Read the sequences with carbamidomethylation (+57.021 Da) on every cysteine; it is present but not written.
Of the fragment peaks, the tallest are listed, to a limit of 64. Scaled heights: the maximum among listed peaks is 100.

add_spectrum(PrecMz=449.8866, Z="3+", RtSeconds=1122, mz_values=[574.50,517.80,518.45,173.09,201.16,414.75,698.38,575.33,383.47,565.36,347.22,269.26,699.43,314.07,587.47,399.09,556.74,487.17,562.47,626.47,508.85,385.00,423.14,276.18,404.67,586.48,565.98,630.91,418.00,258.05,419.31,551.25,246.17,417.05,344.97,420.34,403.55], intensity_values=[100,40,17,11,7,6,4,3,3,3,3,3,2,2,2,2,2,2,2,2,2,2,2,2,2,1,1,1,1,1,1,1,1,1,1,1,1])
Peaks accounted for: 347.22 [y5 2+], 517.80 [y8 2+ +PED], 574.50 [y9 2+ +L], 201.16 [b2 +SL], 314.07 [b3 +L], 565.36 [y9-H2O 2+], 173.09 [a2]
Top candidate: SLLPEDCKEEK (confidence 99%)
Mods: only the fixed ones
Explained intensity: 70%
Cleavages seen: 3 of 10
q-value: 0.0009
Termini: one end was not made by the enzyme
Order taken from the database: S1-L2, P4-D6, C7-K11

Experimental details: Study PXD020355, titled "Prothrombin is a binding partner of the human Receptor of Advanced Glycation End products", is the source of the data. Origin (species): Homo sapiens. Experimental condition: material: plasma; extract: pull-down eluate, SDS-PAGE gel band, trypsin and chymotrypsin in-gel digest; fraction: gel spot 36. Digestion protease: trypsin. Spectra from LTQ Orbitrap, fragmentation method CID. The fragment scans are low resolution (about ±0.5 m/z).